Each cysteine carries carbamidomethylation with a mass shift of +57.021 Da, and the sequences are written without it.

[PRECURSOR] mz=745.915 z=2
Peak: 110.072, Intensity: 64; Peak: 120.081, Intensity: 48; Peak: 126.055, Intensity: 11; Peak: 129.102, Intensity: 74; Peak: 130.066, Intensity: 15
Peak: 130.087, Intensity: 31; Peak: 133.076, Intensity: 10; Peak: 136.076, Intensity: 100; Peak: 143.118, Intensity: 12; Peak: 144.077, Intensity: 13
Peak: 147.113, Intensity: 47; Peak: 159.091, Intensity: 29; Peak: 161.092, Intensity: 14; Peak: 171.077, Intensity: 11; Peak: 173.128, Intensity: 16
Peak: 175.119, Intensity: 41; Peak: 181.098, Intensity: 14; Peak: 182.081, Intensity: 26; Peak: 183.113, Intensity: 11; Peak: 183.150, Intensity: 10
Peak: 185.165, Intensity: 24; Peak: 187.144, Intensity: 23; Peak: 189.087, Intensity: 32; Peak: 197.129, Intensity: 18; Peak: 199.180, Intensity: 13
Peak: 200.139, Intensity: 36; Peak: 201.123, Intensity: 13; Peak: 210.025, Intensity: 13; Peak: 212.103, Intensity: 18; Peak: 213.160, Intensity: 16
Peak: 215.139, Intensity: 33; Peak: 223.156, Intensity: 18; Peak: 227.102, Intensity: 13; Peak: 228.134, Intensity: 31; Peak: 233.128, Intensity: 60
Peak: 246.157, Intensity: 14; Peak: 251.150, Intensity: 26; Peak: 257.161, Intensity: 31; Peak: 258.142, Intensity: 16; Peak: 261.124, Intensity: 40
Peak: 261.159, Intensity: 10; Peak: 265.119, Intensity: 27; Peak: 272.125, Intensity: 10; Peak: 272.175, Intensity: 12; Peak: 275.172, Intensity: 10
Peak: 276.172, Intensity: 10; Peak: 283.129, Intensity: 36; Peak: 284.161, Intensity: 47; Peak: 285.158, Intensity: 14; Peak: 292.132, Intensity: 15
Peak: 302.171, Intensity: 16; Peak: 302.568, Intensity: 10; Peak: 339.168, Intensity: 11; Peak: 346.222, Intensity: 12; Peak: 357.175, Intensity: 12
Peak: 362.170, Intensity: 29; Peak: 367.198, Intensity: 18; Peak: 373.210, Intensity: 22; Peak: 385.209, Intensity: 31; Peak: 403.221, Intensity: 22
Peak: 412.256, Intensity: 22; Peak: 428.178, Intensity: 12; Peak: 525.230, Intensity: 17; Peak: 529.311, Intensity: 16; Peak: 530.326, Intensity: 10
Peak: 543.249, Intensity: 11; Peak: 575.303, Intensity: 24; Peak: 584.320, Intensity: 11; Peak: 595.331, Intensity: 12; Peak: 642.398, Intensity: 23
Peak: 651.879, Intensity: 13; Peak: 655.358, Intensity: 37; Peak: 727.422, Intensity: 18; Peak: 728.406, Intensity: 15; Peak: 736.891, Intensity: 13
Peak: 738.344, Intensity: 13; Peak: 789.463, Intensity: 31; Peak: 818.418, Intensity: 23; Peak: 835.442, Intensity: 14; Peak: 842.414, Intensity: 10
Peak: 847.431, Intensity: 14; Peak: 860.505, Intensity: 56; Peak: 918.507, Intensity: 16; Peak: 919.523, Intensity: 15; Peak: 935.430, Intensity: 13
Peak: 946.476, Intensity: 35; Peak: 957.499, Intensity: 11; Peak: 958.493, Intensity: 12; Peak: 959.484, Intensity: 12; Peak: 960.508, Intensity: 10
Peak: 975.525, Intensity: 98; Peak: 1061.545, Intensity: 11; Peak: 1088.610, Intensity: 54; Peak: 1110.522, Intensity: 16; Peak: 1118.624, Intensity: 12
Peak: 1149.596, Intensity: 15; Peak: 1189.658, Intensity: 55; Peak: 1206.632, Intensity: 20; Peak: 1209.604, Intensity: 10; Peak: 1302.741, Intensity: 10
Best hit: TSLTLDAFLRPEK
ID confidence: confident, 99%
Also possible: none in contention
Modified residues: none
Elemental formula: C67H111N17O21
Calculated monoisotopic mass: 1489.8140 Da
Share of listed intensity explained: 35%
Bonds covered: 10 of 12
Protein's organism: Tenebrio molitor
Precursor neutral mass: 1489.815 Da
Order not fixed by the main ion series: T1-S2, P11-E12
Assignments:
m/z 147.11: y1
m/z 373.21: y3
m/z 529.31: y4
m/z 642.40: y5
m/z 789.46: y6
m/z 860.51: y7
m/z 975.53: y8
m/z 1088.61: y9
m/z 1189.66: y10
m/z 595.33: y10++
m/z 1302.74: y11
m/z 651.88: y11++
m/z 189.09: b2
m/z 302.17: b3
m/z 403.22: b4
m/z 1118.62: b10
m/z 129.10: y1-H2O
m/z 130.09: y1-NH3
m/z 258.14: y2-H2O
m/z 958.49: y8-NH3
m/z 171.08: b2-H2O
m/z 284.16: b3-H2O
m/z 385.21: b4-H2O
m/z 161.09: a2
m/z 120.08: imm F

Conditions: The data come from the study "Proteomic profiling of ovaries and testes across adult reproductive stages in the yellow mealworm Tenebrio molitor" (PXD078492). Sample species: Tenebrio molitor. Sample details: material: ovary; time: 1 days post-eclosion. Peptides were generated by digestion with trypsin. Fragmentation by HCD; spectra measured on Q Exactive HF.